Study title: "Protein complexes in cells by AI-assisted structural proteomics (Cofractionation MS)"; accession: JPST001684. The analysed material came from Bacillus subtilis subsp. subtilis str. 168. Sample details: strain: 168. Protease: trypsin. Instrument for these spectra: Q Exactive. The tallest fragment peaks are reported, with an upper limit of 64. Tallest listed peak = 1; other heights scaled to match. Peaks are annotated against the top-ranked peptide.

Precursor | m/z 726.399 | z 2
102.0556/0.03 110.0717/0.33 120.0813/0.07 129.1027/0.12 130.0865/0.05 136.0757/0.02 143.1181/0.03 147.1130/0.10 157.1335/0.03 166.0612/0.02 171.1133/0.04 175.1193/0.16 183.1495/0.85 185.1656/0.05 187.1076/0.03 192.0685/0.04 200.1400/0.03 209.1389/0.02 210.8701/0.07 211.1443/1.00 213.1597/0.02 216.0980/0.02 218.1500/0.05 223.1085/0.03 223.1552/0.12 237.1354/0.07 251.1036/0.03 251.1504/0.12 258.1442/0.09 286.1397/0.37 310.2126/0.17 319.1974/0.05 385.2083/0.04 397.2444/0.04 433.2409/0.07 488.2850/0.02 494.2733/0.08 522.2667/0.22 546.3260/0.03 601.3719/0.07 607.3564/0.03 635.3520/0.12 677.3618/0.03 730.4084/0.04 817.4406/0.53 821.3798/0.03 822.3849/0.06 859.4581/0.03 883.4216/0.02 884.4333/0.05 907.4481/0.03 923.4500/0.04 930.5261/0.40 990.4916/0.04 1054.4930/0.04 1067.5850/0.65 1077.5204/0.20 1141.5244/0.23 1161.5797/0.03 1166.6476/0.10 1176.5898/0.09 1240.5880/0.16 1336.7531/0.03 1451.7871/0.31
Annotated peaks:
175.1193: y1+
488.2850: y4+
601.3719: y5+
730.4084: y6+
817.4406: y7+
930.5261: y8+
1067.5850: y9+
1166.6476: y10+
1336.7531: y12+
286.1397: b3+
385.2083: b4+
522.2667: b5+
635.3520: b6+
258.1442: a3+
494.2733: a5+
607.3564: a6+
1451.7871: p+
102.0556: Imm-E
110.0717: Imm-H
Peptide matches:
* DGLVHISELALER, probability 99%
Elemental formula: C63H106N18O21
Explained intensity: 45%
Bond coverage: 9 of 12
Protein match: Polyribonucleotide nucleotidyltransferase (pnp, P50849)
Position in protein: 647-659
Species: Bacillus subtilis
Order taken from the database: G2-L3, A10-E12